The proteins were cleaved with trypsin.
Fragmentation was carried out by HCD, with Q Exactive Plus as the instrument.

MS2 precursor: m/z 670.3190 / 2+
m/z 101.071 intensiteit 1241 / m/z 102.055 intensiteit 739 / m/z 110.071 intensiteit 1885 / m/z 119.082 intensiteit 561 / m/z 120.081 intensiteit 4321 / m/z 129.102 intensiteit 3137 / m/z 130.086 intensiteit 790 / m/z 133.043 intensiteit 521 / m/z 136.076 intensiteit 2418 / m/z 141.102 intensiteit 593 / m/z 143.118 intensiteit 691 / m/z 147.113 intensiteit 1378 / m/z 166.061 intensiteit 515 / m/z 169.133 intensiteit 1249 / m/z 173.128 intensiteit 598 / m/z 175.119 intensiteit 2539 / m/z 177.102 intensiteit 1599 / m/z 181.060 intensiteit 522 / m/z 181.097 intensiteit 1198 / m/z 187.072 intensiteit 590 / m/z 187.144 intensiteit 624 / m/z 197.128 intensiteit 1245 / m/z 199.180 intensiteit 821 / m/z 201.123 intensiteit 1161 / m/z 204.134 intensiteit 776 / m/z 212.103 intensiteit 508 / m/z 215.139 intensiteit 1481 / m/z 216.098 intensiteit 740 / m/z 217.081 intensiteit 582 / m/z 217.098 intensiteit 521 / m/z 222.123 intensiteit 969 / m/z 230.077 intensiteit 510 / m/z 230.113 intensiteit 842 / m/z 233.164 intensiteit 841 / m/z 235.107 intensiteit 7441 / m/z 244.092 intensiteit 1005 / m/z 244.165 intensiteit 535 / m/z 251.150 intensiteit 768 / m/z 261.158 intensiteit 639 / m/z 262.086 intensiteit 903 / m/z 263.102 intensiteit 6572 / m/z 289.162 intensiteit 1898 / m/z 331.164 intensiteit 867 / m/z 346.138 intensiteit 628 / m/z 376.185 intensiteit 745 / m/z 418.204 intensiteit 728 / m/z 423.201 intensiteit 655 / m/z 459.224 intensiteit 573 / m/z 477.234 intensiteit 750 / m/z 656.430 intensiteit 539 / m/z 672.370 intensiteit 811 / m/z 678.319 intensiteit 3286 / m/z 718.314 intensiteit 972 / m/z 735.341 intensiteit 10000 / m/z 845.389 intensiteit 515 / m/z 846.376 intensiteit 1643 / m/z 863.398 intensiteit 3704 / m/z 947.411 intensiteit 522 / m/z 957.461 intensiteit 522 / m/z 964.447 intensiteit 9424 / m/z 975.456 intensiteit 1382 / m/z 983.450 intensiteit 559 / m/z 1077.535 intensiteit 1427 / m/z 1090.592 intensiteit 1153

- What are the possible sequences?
  N[Deamidated]FITQGPYENR
Estimated confidence: 0.98

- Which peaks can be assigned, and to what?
  * 101.07 = imm(Q)
* 102.06 = imm(E)
* 120.08 = imm(F)
* 136.08 = imm(Y)
* 175.12 = y1
* 187.14 = internal-IT-CO
* 197.13 = internal-IT-H2O
* 212.10 = internal-TQ-H2O
* 215.14 = internal-IT
* 216.10 = internal-EN-CO
* 230.11 = internal-TQ
* 233.16 = internal-FI-CO
* 235.11 = a2
* 244.09 = internal-EN
* 261.16 = internal-FI
* 263.10 = b2
* 289.16 = y2
* 376.19 = b3
* 418.20 = y3
* 423.20 = y7-H2O++
* 459.22 = b4-H2O
* 477.23 = b4
* 678.32 = y5
* 718.31 = y6-NH3
* 735.34 = y6
* 845.39 = y7-H2O
* 846.38 = y7-NH3
* 863.40 = y7
* 964.45 = y8
* 1077.54 = y9

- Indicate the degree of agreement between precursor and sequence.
  The calculated m/z comes out at 670.3175, for an error of +2.3 ppm.

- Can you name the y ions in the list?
  y1, y2, y3, y5, y6, y7, y8 and y9.